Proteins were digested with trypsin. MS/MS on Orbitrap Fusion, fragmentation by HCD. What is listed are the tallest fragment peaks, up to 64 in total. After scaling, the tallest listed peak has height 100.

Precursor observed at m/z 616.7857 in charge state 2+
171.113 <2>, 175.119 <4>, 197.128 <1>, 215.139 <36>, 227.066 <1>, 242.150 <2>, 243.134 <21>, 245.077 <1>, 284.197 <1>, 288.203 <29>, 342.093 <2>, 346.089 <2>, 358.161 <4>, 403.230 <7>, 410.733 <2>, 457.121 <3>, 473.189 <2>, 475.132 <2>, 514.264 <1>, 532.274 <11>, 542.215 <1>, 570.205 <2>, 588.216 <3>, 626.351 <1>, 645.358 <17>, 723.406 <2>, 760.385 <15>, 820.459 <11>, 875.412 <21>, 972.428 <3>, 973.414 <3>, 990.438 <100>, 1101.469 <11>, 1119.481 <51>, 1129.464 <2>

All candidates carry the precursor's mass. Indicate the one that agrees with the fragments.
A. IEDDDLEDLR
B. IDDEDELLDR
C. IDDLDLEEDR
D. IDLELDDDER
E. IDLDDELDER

Choice A (IEDDDLEDLR).

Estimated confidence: firm
Peaks accounted for: 175.119 y_1+ | 215.139 a_2+ | 227.066 int. ED-H2O | 243.134 b_2+ | 245.077 int. ED | 288.203 y_2+ | 346.089 int. DDD | 358.161 b_3+ | 403.230 y_3+ | 473.189 b_4+ | 475.132 int. EDDD | 514.264 y_4-H2O+ | 532.274 y_4+ | 570.205 b_5-H2O+ | 588.216 b_5+ | 645.358 y_5+ | 760.385 y_6+ | 875.412 y_7+ | 972.428 y_8-H2O+ | 973.414 y_8-NH3+ | 990.438 y_8+ | 1101.469 y_9-H2O+ | 1119.481 y_9+
Looks chimeric with: VALQPPPLDGPK (2+, m/z 616.36): 171.113 b_2+ | 284.197 b_3+ | 626.351 y_6+ | 723.406 y_7+ | 820.459 y_8+